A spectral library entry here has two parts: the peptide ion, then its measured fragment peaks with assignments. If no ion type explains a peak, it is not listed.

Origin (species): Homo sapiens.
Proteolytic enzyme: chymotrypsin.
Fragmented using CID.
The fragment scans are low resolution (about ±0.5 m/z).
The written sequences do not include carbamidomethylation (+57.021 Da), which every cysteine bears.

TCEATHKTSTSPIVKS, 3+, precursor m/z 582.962
757.62 [100] (b14++)
743.69 [84] (y14++)
748.62 [32] (b14-H2O++)
708.08 [32] (b13++)
543.46 [19] (y5)
262.11 [18] (b2)
679.16 [18] (y13++)
919.60 [18] (y9)
818.49 [13] (y8)
414.79 [13] (b7++)
465.32 [12] (b8++)
699.07 [11] (b13-H2O++)
731.44 [11] (y7)
234.19 [10] (y2)
577.02 [10] (parent-H2O+++)
643.38 [9] (y12++)
549.51 [9] (y15+++)
821.71 [9] (b15++)
700.36 [9] (b6)
524.54 [8] (y10++)
602.93 [8] (b11++)
391.18 [8] (b3)
819.53 [7] (y8 iso1)
630.46 [7] (y6)
920.55 [6] (y9 iso1)
544.38 [5] (y5 iso1)
828.43 [5] (b7)
462.19 [5] (b4)
682.36 [5] (b6-H2O)
669.88 [4] (y13-H2O++)
593.79 [4] (b11-H2O++)
333.18 [4] (y3)
Conf.: firm, 99%